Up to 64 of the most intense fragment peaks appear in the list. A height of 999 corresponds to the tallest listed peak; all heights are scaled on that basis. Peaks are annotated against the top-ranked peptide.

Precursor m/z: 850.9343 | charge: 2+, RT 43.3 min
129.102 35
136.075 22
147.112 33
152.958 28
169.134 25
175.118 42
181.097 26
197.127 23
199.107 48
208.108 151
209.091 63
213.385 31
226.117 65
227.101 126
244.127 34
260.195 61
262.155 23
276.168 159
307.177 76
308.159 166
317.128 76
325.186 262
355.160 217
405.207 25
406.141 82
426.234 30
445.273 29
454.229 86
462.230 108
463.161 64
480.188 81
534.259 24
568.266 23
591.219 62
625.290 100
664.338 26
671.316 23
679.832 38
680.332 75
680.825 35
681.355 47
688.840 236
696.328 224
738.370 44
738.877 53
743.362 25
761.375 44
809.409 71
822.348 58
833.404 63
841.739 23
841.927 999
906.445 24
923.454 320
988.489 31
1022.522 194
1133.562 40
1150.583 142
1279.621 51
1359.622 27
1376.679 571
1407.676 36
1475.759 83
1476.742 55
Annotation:
mz,ion
136.075,immonium Y
169.134,int PV-CO
175.118,y1
197.127,int PV
199.107,int PE-CO
208.108,b2-H2O
209.091,b2-NH3
226.117,b2
227.101,int PE
276.168,y2
307.177,b3-H2O
308.159,b3-NH3
325.186,b3
355.160,int PEQ
405.207,y3
454.229,int VPEQ
462.230,y4
534.259,b5-NH3
625.290,y5
679.832,y12-H2O++
680.332,y12-NH3++
681.355,int PEQVNI
688.840,y12++
696.328,y6
738.370,y13++
738.877,y13++ isotope
761.375,b7-NH3
809.409,y7
841.927,precursor-H2O++
923.454,y8
1022.522,y9
1133.562,y10-NH3
1150.583,y10
1279.621,y11
1376.679,y12
1407.676,b13-H2O
1475.759,y13
Possible peptides: {"QPVPEQVNIAYGETR": "firm"}
PTMs: none; Elemental formula: C74H117N21O25; Calculated mass: 1699.8529 Da; Precursor error: +0.6 ppm; Share of listed intensity explained: 82%; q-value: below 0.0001; Residues the ladder does not order: Q1-P2

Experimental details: Species sampled: Maribacter sp. MAR_2009_72. Cells pelleted, bead-beating lysis, short SDS-PAGE run, in-gel trypsin digestion, C18 desalting; EASY-nLC 1200 with self-packed C18 column, 85 min gradient, Q Exactive HF data-dependent top 15 acquisition, label-free quantification. Conditions of this sample: strain: MAR_2009_72 (DSM 29384); material: cells; medium: HaHa_100V with 0.3 g/L casamino acids; treatment: galactose; dose: 2 g/L; time: harvest at OD600 0.25. Digest: trypsin. Which instrument and fragmentation? Q Exactive HF and HCD.